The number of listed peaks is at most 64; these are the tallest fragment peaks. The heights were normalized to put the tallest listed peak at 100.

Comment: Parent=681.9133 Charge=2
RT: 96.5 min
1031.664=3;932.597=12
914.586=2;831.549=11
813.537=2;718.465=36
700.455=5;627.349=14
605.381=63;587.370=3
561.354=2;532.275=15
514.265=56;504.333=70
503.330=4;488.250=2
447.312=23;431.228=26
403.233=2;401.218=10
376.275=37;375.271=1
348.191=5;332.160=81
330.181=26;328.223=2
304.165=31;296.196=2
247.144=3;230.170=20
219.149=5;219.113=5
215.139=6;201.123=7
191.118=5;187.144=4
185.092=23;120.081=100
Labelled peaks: {"120.081": "Imm-F", "332.160": "b(3)", "504.333": "y(3)", "605.381": "y(4)", "514.265": "b(5)-H2O", "376.275": "y(1)", "718.465": "y(5)", "304.165": "a(3)", "330.181": "int. FVT-H2O", "431.228": "b(4)", "185.092": "b(2)", "447.312": "y(2)", "230.170": "cleaved tag", "532.275": "b(5)", "627.349": "b(6)-H2O", "932.597": "y(7)", "831.549": "y(6)", "201.123": "int. VT", "215.139": "int. TL", "700.455": "y(5)-H2O", "348.191": "int. FVT", "219.149": "int. FV-CO", "219.113": "int. AF", "191.118": "int. AF-CO", "187.144": "int. TL-CO", "1031.664": "y(8)", "587.370": "y(4)-H2O", "247.144": "int. FV", "403.233": "a(4)", "813.537": "y(6)-H2O", "914.586": "y(7)-H2O", "328.223": "int. TLL"}
Candidate: [Acetyl]-AAFVTLLTGAK[TMT6plex]
Estimated probability: 0.99
Modifications: acetylation on the N-terminus and a TMT 6/10/11-plex tag on K11
Molecular formula: C61[13C]4H108N13[15N]O17
Explained intensity: 97%
Bonds covered: 9 of 10
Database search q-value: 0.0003
Taxon: Mus musculus
Precursor neutral mass: 1361.812 Da
Stretches of unproven order: A1-A2

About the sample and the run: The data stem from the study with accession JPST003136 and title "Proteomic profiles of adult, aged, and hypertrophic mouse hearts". The material is from Mus musculus. Left ventricles homogenized and sonicated, trypsin digested, TMT 10-plex labelled, high-pH reversed-phase fractionated; nanoLC on Easy-nLC, 120 min gradient, Q-Exactive HF DDA top 15. Sample conditions: strain: C57BL/6J; material: heart left ventricle. The sample was digested using trypsin. Dissociation method: HCD.